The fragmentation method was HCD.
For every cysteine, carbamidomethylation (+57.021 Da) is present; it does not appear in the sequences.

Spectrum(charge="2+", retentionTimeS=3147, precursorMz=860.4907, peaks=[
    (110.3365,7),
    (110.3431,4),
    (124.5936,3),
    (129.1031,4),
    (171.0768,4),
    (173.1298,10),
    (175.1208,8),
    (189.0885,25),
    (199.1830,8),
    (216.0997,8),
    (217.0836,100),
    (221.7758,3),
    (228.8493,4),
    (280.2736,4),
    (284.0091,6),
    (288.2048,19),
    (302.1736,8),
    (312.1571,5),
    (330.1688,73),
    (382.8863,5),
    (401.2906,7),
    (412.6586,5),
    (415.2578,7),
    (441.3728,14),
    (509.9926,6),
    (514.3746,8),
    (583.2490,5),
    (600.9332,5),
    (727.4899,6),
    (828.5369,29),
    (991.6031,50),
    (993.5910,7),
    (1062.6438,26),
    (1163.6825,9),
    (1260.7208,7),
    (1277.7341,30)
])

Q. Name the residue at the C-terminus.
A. Arginine (R).

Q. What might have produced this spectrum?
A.
1) SELINTAYTNVLLLR (confident, 99%)

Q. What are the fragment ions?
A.
ion	m/z
y1+	175.12
a2+	189.09
NT internal	216.10
b2+	217.08
y2+	288.20
a3+	302.17
b3-H2O+	312.16
b3+	330.17
y3+	401.29
y4+	514.37
y6+	727.49
y7+	828.54
y8+	991.60
y9+	1062.64
y10+	1163.68
y11+	1277.73